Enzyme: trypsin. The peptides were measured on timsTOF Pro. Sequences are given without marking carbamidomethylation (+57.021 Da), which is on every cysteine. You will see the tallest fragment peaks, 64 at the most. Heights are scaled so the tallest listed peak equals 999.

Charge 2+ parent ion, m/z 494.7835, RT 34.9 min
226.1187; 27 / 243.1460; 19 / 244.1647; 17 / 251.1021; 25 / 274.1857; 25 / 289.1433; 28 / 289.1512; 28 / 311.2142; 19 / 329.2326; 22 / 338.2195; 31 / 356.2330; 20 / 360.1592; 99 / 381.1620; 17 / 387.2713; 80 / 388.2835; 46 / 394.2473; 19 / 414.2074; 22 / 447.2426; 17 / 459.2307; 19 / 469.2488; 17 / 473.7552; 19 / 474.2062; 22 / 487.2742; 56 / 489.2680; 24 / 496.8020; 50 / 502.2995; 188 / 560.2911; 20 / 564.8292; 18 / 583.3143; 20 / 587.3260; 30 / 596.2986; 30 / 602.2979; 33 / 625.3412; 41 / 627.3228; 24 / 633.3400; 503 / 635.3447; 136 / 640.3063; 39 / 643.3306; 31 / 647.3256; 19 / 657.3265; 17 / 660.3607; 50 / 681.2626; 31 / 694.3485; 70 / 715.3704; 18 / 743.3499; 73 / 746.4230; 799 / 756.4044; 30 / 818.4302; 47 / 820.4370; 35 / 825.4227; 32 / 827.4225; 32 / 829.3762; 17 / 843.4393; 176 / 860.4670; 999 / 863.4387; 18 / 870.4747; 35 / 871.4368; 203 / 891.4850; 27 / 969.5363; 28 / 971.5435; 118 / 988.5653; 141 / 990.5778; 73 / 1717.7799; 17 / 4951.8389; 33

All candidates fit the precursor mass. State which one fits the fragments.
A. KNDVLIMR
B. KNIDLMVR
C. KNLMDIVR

Best fit: C
The b and y ion matches total 3 for A, 7 for B and 10 for C.

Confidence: 0.99
What each peak is: {"y2+": 274.1857, "y3+": 387.2713, "y4+": 502.2995, "y5+": 633.3400, "y6+": 746.4230, "y7+": 860.4670, "b2+": 243.1460, "b3+": 356.2330, "b4+": 487.2742, "b5+": 602.2979, "y7-NH3+": 843.4393, "b2-NH3+": 226.1187, "b3-H2O+": 338.2195, "prec+": 988.5653, "int LMD": 360.1592, "int MDIV": 459.2307, "int NLMD": 474.2062}